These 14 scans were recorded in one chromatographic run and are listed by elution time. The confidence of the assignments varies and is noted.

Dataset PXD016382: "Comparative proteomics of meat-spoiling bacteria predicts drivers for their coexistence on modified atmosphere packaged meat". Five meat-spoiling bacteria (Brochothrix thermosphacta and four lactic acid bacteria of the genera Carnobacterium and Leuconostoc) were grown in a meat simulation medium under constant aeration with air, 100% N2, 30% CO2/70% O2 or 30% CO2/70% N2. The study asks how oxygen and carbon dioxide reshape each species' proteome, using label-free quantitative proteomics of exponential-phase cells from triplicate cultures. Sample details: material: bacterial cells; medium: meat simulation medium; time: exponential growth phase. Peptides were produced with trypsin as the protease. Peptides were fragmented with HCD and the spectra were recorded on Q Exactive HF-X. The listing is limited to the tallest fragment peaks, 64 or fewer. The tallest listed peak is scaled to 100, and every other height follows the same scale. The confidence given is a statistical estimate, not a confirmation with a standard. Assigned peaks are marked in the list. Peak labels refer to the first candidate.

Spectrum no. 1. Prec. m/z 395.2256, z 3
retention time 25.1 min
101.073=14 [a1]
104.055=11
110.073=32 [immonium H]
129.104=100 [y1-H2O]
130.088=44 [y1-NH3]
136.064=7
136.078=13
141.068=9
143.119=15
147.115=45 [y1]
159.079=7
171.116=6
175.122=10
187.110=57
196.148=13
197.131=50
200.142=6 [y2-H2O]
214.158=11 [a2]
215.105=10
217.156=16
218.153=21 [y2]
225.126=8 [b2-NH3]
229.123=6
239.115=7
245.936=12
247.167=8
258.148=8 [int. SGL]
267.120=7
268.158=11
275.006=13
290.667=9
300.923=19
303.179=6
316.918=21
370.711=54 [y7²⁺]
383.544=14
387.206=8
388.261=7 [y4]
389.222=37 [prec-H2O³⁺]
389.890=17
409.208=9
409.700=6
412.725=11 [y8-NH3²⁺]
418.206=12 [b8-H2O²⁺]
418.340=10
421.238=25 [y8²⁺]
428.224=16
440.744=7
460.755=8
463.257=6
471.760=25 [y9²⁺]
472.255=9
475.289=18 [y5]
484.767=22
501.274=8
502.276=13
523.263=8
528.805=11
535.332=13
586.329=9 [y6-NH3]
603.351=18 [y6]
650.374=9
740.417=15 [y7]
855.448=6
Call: QLTTHQSGLAK [99%]
Matched intensity: 49%; Bond coverage: 8 of 10; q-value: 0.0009

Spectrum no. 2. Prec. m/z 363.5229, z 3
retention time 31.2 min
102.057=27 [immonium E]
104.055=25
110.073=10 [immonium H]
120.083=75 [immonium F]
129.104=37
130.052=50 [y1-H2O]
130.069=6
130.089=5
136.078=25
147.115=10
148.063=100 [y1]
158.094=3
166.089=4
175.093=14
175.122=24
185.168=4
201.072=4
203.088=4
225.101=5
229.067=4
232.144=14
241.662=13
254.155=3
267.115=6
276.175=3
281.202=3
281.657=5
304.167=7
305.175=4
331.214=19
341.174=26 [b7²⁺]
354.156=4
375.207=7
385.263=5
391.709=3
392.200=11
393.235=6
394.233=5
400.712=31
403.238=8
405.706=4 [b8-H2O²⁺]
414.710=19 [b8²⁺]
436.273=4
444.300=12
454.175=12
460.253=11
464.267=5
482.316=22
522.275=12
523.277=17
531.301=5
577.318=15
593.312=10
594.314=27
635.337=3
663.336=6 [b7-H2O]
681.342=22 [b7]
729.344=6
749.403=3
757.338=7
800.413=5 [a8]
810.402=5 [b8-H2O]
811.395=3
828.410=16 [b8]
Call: VKHSGGDFIE [90%]
Matched intensity: 42%; Bond coverage: 3 of 9; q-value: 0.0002; Source protein: Anaerobic ribonucleoside-triphosphate reductase (nrdD, A0A291BWD3); Species: Brochothrix thermosphacta

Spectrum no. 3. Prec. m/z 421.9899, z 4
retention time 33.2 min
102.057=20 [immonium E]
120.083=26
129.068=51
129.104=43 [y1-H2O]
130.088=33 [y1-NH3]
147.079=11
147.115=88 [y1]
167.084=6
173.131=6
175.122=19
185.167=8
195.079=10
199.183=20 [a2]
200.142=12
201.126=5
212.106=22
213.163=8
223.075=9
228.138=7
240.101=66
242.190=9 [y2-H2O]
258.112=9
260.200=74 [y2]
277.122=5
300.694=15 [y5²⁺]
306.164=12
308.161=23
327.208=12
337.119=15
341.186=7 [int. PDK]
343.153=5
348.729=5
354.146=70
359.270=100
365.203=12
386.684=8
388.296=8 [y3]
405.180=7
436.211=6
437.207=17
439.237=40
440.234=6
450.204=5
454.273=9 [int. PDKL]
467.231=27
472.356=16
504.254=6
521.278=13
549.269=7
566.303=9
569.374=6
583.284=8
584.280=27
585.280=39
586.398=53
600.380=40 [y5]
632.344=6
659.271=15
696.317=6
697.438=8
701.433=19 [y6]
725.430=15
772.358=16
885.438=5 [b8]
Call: ILDKEGNDVTPDKLK [90%]
Matched intensity: 30%; Bond coverage: 6 of 14; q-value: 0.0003; Source protein: UPF0291 protein BTBSAS_100005 (BTBSAS_100005, A0A1D2LT98); Species: Brochothrix thermosphacta

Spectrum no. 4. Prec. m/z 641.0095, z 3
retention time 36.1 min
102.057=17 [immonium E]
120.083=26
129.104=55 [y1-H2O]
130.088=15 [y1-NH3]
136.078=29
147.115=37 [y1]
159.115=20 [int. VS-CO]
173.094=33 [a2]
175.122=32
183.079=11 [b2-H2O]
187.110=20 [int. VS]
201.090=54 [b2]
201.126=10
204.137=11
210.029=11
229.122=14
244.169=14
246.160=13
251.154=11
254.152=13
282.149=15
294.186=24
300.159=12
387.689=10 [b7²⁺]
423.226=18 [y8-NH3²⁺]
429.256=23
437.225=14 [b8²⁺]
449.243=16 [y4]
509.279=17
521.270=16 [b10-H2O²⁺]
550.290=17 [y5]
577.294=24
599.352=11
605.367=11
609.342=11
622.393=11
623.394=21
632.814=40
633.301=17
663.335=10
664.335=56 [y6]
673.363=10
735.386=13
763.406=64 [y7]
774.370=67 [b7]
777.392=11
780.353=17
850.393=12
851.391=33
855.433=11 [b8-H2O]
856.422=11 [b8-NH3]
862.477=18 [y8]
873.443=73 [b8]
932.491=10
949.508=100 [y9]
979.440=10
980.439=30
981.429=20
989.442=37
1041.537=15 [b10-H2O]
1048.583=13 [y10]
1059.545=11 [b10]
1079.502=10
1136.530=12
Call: AETKTENVVSVVNTSTNK [99%]
Matched intensity: 55%; Bond coverage: 10 of 17; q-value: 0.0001

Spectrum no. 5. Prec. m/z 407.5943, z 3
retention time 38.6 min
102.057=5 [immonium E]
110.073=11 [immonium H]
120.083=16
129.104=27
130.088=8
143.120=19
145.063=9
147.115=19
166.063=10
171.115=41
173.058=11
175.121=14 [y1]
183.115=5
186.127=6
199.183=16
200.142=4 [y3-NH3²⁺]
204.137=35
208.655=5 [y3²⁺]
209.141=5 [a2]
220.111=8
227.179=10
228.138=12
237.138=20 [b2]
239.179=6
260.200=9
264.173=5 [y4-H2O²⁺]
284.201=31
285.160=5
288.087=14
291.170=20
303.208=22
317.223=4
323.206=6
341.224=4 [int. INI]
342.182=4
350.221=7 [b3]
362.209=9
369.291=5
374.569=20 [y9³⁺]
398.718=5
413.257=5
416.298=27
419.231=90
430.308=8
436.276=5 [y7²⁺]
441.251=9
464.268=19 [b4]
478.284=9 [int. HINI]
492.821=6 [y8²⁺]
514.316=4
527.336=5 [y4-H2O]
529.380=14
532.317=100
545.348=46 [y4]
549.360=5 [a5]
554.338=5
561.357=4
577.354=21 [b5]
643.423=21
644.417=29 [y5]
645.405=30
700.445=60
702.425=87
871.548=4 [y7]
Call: VHINIVEIKR [99%]
Matched intensity: 23%; Bond coverage: 8 of 9; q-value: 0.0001; Source protein: Small ribosomal subunit protein uS3 (rpsC, A0A1D2KUI7); Species: Brochothrix thermosphacta
Likely co-fragmented peptide: LGGGVAVIK [z=2] - 147.115 y1, 171.115 b2, 228.138 b3, 260.200 y2, 285.160 b4, 430.308 y4, 529.380 y5, 554.338 b7, 643.423 y7, 700.445 y8

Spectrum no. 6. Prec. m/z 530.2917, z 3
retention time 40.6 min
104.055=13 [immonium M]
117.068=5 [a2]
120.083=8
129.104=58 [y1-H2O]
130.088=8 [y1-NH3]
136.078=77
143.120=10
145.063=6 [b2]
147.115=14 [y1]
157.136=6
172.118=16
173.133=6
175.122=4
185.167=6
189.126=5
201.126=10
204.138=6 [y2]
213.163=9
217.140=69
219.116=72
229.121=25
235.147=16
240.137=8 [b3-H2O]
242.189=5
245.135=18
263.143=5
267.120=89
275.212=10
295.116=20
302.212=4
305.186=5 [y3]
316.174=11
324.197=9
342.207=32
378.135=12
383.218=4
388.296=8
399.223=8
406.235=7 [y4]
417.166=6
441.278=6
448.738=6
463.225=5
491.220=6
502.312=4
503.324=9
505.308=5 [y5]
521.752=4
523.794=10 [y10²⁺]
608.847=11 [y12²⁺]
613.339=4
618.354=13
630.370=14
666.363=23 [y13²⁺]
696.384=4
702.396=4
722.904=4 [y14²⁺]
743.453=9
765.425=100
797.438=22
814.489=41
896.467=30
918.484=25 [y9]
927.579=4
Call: GSLDGIKPNMAVTTGK [90%]
Matched intensity: 19%; Bond coverage: 10 of 15; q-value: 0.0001; Source protein: Cell shape-determining protein MreC (mreC, A0A1D2KDT8); Species: Brochothrix thermosphacta
Likely co-fragmented peptide: YMFDDLKK [z=2] - 275.212 y2, 295.116 b2, 388.296 y3, 503.324 y4, 618.354 y5, 765.425 y6, 896.467 y7

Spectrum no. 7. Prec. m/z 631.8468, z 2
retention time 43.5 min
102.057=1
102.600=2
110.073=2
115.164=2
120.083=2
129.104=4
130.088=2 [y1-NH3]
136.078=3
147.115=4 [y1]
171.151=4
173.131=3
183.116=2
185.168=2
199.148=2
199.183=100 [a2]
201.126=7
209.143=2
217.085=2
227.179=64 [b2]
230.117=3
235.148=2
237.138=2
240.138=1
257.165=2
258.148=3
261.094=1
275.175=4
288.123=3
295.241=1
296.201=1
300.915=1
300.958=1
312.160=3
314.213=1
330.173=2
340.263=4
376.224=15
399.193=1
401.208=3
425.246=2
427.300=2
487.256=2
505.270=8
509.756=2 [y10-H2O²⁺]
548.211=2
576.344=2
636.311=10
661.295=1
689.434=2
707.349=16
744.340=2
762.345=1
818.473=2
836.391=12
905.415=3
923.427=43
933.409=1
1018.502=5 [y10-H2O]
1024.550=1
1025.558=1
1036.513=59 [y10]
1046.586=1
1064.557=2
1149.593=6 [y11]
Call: IIASM(ox)LSPTEGK [75%]

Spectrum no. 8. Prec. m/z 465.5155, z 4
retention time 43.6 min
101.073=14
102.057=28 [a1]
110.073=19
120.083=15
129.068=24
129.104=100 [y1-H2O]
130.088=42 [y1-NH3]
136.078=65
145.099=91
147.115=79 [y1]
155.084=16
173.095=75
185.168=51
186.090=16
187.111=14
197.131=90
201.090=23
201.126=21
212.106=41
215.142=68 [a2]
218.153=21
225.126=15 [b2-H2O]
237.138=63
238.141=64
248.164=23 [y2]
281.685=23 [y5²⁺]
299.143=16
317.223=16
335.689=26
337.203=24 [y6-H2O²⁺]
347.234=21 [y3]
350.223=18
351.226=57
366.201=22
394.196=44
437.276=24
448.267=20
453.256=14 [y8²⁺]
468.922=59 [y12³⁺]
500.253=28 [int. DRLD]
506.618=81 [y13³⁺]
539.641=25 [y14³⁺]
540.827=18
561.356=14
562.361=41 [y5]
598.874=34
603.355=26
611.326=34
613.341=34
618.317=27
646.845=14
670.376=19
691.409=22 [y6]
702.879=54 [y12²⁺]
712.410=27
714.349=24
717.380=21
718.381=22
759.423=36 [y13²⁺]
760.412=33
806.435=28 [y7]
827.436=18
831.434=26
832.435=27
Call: EIVIDRLDVDESKVTK [99%]
Matched intensity: 37%; Bond coverage: 10 of 15; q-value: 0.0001; Source protein: Acyl carrier protein (acpA, A0A1D2KVW7); Species: Brochothrix thermosphacta

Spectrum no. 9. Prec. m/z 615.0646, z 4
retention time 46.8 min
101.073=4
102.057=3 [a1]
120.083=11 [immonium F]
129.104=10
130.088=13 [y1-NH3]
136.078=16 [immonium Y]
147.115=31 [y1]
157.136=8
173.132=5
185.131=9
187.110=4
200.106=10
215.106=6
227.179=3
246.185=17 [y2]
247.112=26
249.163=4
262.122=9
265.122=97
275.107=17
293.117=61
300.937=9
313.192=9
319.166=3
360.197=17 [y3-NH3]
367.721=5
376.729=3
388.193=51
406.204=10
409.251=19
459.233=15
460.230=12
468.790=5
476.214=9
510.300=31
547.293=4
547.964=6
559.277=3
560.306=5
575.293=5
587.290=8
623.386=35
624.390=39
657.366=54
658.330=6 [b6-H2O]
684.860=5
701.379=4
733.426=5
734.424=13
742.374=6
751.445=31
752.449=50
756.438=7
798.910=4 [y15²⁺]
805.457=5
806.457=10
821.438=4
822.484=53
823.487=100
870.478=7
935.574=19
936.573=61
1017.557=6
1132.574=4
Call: EGFKDVGQLDGGIATYGKDEMVK [60%]

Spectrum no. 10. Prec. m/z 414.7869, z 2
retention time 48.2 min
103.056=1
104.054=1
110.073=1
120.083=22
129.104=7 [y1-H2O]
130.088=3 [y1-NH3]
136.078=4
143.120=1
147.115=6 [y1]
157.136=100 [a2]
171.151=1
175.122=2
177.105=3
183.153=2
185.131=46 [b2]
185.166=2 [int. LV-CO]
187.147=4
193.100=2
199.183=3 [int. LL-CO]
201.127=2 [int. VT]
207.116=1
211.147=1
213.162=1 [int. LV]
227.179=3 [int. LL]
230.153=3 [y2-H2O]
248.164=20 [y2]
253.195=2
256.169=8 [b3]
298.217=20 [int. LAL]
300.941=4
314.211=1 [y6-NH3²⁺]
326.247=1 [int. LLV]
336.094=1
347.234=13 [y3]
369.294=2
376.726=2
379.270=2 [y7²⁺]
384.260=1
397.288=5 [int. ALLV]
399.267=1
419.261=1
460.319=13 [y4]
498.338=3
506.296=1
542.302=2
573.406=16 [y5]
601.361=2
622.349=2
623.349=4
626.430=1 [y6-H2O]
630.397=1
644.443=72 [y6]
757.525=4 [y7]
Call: ALALLVTK [99%]
Matched intensity: 82%; Bond coverage: 7 of 7; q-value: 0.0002; Source protein: Single-stranded-DNA-specific exonuclease RecJ (recJ, A0A291KE20); Species: Brochothrix thermosphacta

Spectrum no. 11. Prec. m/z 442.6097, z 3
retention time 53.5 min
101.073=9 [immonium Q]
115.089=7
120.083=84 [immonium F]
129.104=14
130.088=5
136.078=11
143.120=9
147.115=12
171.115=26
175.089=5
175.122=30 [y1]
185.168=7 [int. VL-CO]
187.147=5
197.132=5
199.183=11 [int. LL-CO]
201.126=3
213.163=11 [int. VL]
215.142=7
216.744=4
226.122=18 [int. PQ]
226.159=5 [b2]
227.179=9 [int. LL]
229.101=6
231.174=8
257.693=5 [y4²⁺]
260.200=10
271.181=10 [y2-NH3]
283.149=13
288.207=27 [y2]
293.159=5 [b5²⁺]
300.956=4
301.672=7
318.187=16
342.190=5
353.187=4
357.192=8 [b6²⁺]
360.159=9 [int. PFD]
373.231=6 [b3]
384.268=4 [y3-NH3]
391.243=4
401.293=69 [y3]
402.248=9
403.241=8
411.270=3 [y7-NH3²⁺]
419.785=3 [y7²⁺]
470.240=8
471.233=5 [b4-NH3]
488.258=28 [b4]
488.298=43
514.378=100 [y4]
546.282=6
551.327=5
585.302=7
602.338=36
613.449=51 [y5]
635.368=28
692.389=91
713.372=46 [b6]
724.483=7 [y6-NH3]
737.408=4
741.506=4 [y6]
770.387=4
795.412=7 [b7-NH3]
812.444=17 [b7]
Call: KPFDPQVLLLR [99%]
Matched intensity: 58%; Bond coverage: 9 of 10; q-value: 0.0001; Source protein: DNA-binding response regulator (BTBSAS_50119, A0A1D2KM62); Species: Brochothrix thermosphacta

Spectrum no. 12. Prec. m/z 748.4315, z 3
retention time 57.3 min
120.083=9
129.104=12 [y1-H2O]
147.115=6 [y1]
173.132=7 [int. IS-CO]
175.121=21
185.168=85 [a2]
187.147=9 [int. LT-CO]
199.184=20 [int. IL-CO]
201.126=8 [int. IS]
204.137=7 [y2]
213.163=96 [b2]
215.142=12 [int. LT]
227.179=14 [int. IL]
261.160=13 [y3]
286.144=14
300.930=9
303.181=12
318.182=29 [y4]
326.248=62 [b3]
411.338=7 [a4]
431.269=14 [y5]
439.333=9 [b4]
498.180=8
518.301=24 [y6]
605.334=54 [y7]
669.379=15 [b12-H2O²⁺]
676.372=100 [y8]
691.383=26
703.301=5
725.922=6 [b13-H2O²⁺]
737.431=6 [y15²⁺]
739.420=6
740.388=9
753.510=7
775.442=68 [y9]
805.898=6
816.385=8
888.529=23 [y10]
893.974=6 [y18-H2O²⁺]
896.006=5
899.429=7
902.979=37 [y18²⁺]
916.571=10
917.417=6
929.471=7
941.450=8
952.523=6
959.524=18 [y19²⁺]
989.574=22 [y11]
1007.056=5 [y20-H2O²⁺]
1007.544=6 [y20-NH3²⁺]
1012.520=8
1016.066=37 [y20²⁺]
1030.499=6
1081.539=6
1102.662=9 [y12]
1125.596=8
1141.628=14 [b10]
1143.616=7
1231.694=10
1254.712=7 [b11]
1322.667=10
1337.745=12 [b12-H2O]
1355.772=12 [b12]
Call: VILISEDNKELTLVASSLGGGK [99%]
Matched intensity: 79%; Bond coverage: 16 of 21; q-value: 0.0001; Source protein: L-serine deaminase (sdaAB, A0A2X0QQU0); Species: Brochothrix thermosphacta

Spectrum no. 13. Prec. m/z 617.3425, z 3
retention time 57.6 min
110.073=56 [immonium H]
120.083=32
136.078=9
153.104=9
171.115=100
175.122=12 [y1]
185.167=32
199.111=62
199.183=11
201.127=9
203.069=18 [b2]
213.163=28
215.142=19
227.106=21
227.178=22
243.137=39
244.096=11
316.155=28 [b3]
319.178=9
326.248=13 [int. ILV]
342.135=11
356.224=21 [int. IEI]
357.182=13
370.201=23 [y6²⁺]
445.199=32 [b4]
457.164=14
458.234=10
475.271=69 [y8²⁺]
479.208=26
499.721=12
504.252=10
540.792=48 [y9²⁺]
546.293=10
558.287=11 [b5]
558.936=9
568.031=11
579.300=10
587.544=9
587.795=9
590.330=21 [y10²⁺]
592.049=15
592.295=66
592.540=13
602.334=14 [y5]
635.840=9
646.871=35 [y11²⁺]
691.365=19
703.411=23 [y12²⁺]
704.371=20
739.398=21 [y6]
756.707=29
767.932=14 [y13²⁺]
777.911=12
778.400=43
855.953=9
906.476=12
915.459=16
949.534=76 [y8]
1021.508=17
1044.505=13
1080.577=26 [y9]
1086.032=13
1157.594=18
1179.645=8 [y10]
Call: SDIEILVMPLHEVAQR [99%]
Matched intensity: 39%; Bond coverage: 10 of 15; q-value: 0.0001; Source protein: Putative transcriptional regulator (NifA/NtrC family), LevR (BTBSAS_40058, A0A1D2KTN0); Species: Brochothrix thermosphacta

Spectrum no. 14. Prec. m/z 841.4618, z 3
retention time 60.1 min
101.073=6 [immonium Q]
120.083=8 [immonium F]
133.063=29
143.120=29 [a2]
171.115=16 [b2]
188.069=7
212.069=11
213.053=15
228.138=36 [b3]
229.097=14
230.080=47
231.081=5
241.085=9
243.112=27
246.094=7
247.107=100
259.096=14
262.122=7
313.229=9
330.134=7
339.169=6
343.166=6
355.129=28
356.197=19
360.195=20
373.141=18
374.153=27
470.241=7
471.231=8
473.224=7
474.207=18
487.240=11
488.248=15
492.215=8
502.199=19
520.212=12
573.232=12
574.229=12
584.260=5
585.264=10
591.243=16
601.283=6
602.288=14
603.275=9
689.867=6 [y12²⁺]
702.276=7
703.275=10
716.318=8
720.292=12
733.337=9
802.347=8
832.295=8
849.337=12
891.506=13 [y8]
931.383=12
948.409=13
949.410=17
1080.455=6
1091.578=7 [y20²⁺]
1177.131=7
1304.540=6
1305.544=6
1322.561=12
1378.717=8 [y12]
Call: AVGLSGYLLGVNPFDQPGVEAYKK [60%]
Likely co-fragmented peptide: EENFAEEVMNQINN [z=2] - 133.063 y1, 247.107 y2, 259.096 b2, 360.195 y3, 373.141 b3, 520.212 b4, 720.292 b6, 733.337 y6, 849.337 b7, 948.409 b8